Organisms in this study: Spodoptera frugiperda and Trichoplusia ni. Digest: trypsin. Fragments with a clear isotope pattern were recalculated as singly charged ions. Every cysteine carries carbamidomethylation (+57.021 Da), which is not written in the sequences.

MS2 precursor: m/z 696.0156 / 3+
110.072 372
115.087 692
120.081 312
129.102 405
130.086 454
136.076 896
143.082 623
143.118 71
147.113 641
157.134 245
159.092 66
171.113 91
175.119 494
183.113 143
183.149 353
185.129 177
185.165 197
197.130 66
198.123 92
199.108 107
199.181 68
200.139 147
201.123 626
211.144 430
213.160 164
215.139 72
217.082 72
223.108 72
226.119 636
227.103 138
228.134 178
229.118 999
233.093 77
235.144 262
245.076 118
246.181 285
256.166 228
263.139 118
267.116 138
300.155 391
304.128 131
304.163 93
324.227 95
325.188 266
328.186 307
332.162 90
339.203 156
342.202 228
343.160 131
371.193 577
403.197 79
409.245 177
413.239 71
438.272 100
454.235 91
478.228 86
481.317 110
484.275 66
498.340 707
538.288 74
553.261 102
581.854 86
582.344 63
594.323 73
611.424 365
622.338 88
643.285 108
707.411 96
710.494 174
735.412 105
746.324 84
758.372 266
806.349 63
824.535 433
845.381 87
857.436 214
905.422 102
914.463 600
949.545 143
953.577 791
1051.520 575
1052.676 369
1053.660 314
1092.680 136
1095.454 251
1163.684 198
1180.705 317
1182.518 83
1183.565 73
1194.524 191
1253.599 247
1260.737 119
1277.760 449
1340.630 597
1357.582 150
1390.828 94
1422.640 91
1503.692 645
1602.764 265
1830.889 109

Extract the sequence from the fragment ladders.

Taking the precursor at m/z 696.0156 with its charge of 3+, we get a neutral mass of 2085.025 Da.

y ladder (C-terminus first), start = water + proton (19.018):
y1 147.113: +128.095 = K
y2 246.181: +99.068 = V
y3 409.245: +163.064 = Y
y4 538.288: +129.043 = E
y6 758.372: +220.084 = maybe G + Y; order not shown
y7 857.436: +99.064 = V
y8 914.463: +57.027 = G
y9 1051.520: +137.057 = H
y11 1253.599: +202.079 = maybe A + M, or T + T; order not shown
y12 1340.630: +87.031 = S
y13 1503.692: +163.062 = Y
y14 1602.764: +99.072 = V
y16 1830.889: +228.125 = maybe D + L/I, or E + V; order not shown
What is left from the last y ion to MH+: 255.14 = residues not identified by this step

b series read N-terminus first; origin at a proton (1.007):
b2 143.082: +142.075 = possibly A + A
b3 256.166: +113.084 = L/I
b4 371.193: +115.027 = D
b5 484.275: +113.082 = L/I

Combined: [142.075 Da]LDLVYS[202.079 Da]HGV[220.084 Da]EYVK. These steps give only the mass of each gap. Leu and Ile weigh the same, so both are written L.

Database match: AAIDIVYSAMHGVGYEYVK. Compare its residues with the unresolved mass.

AA accounts for the 142.075 gap (calc. 142.074).
AM accounts for the 202.079 gap (calc. 202.078).
GY accounts for the 220.084 gap (calc. 220.085).
Calculated mass 2085.024 Da; observed 2085.025 Da.

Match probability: 0.99
Fragment annotation:
136.076: Y immonium
115.087: a(2)+
1503.692: y(13)+
147.113: y(1)+
143.082: b(2)+
914.463: y(8)+
1340.630: y(12)+
371.193: b(4)+
1051.520: y(9)+
130.086: y(1)-NH3+
129.102: y(1)-H2O+
300.155: AID internal
110.072: H immonium
328.186: DIV internal
246.181: y(2)+
758.372: y(6)+
1602.764: y(14)+
1253.599: y(11)+
256.166: b(3)+
342.202: IDI internal
857.436: y(7)+
409.245: y(3)+
1830.889: y(16)+
538.288: y(4)+
413.239: AIDI internal
484.275: b(5)+